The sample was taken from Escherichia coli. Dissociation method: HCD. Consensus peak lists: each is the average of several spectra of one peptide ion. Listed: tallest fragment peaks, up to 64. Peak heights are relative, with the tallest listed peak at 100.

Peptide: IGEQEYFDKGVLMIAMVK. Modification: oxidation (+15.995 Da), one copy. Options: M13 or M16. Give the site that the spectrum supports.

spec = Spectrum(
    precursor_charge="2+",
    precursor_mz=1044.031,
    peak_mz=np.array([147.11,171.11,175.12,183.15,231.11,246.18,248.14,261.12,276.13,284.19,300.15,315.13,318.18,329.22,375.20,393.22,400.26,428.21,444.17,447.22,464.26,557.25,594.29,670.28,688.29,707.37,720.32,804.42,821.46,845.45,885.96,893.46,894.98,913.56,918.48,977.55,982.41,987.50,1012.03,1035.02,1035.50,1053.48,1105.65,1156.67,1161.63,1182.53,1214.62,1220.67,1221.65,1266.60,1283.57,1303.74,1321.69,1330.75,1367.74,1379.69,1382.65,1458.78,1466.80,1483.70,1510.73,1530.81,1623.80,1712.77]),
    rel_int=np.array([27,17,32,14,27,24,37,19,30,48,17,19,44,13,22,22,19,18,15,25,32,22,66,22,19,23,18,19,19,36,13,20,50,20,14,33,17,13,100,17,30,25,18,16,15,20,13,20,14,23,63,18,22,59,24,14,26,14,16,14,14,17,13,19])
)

The position is M16, as in IGEQEYFDKGVLMIAM(ox)VK. M16 accounts for y3 at 393.22, y4 at 464.26 and b13 at 1510.73, which M13 cannot do.

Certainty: confident, 99%
Peak labels: y1 = 147.11 | b2 = 171.11 | y2 = 246.18 | b3 = 300.15 | int. GEQ = 315.13 | y3-64 = 329.22 | y3-18 = 375.20 | y3 = 393.22 | y4-64 = 400.26 | b4 = 428.21 | int. GEQE = 444.17 | y4 = 464.26 | b5 = 557.25 | b6 = 720.32 | y7 = 821.46 | y9-64 = 913.56 | y9 = 977.55 | b8 = 982.41 | precursor-64^2 = 1012.03 | precursor-18^2 = 1035.02 | y10 = 1105.65 | y11-64 = 1156.67 | y11 = 1220.67 | b11 = 1266.60 | y12-64 = 1303.74 | y12 = 1367.74 | b12 = 1379.69 | y13-64 = 1466.80 | b13 = 1510.73 | y13 = 1530.81 | b14 = 1623.80